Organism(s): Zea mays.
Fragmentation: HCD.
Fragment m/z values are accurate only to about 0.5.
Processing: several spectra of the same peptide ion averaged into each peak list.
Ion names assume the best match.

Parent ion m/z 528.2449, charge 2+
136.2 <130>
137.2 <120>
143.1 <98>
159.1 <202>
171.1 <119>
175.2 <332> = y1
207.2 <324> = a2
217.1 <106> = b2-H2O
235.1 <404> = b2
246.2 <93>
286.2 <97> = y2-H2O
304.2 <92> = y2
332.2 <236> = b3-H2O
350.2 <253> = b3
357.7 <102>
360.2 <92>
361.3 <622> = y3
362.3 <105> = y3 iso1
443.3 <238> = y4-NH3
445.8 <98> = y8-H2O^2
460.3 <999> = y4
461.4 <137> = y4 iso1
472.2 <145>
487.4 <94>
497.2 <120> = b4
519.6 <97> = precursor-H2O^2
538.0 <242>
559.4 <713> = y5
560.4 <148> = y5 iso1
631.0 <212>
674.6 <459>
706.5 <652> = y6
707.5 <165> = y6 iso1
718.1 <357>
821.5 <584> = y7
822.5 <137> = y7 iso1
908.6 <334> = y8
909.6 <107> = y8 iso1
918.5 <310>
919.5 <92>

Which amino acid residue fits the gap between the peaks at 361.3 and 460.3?
gap=99.0; residue=valine (V); residue mass=99.1

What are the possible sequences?
M(+15.99)SDFVVGER 99%

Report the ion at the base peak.
The signal at m/z 460.3 is annotated y4: the last 4 residues (VGER), charge 1+.

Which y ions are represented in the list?
y1, y2, y3, y4, y5, y6, y7 and y8.